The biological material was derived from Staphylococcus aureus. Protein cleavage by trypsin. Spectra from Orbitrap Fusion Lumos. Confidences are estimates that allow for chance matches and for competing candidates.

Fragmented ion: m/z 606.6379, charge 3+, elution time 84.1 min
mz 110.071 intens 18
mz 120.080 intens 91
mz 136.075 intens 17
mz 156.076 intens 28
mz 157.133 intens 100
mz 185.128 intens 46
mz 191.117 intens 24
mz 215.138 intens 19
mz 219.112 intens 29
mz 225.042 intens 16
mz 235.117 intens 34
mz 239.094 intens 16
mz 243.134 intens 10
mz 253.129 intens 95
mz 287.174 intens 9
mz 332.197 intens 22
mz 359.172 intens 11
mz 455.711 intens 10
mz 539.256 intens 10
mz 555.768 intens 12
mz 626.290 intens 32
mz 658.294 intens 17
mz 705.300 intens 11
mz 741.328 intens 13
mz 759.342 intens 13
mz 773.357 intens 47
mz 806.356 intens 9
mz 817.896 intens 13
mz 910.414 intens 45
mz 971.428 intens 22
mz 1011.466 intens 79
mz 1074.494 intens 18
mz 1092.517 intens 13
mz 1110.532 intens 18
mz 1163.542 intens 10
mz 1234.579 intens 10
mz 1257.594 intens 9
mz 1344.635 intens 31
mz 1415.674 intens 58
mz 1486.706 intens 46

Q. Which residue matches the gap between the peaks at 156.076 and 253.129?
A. Delta = 97.053; match: proline (P) (residue mass 97.053).

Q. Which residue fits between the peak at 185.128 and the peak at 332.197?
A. Between the peaks lies a gap of 147.069, matching phenylalanine (F), for which the residue mass is 147.068.

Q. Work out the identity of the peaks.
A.
- 156.076: y1 +H
- 253.129: y2 +P
- 539.256: y5 +GQT
- 626.290: y6 +S
- 773.357: y7 +F
- 910.414: y8 +H
- 455.711: y8++
- 1011.466: y9 +T
- 1110.532: y10 +V
- 555.768: y10++
- 1257.594: y11 +F
- 1344.635: y12 +S
- 1415.674: y13 +A
- 1486.706: y14 +A
- 185.128: b2 +AL
- 332.197: b3 +F
- 235.117: y2-H2O
- 1092.517: y10-H2O
- 157.133: a2
- 191.117: internal FA-CO
- 219.112: internal FA
- 110.071: H immonium
- 120.080: F immonium

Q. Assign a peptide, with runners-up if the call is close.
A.
#1 ALFAASFVTHFSGQTPH | 99%

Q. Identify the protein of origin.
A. Probable cytosol aminopeptidase (GAY51_03345, A0A6A9GS39), residues 438 to 454 (other genes whose proteins hold it: 7).

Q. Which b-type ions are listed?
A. b2 and b3.

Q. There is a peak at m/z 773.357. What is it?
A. The ion observed at m/z 773.357 is y7. It represents the last 7 residues (FSGQTPH), charge 1+.